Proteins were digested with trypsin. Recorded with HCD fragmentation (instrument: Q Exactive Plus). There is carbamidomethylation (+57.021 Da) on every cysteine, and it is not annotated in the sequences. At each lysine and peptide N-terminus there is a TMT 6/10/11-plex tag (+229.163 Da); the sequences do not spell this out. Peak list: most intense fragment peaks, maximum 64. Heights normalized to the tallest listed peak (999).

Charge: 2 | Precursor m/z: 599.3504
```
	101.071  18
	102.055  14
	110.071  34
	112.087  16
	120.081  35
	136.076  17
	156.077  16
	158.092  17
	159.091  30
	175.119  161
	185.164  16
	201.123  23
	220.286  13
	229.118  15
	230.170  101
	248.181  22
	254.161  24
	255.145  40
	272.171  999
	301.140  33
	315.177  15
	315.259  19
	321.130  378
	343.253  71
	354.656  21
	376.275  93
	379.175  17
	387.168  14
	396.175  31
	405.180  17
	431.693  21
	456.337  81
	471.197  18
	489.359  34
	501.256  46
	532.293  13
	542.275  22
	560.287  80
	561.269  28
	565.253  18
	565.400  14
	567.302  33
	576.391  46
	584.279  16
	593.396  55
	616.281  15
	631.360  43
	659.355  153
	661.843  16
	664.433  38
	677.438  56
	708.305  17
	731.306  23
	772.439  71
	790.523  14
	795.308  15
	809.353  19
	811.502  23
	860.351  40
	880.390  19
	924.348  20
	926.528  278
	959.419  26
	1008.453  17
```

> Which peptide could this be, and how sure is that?
LLHAFDPR
Estimated confidence: 99%

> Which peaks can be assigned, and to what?
Imm-H (110.071) | Imm-R-NH3 (112.087) | Imm-F (120.081) | y1-NH3 (158.092) | y1 (175.119) | whole tag (230.170) | y2-H2O (254.161) | y2-NH3 (255.145) | y2 (272.171) | a1 (315.259) | b1 (343.253) | b2 (456.337) | int(HAFD) (471.197) | a3 (565.400) | b3 (593.396) | b4 (664.433) | b5 (811.502) | b6 (926.528)
Further peaks fit a co-eluting peptide: DTDM[Oxidation]TAQLTSIK (3+), giving y1 (376.275) | y2 (489.359) | b3 (561.269) | y3 (576.391) | y4 (677.438) | b4 (708.305) | y5 (790.523) | b5 (809.353) | b6 (880.390) | b7 (1008.453)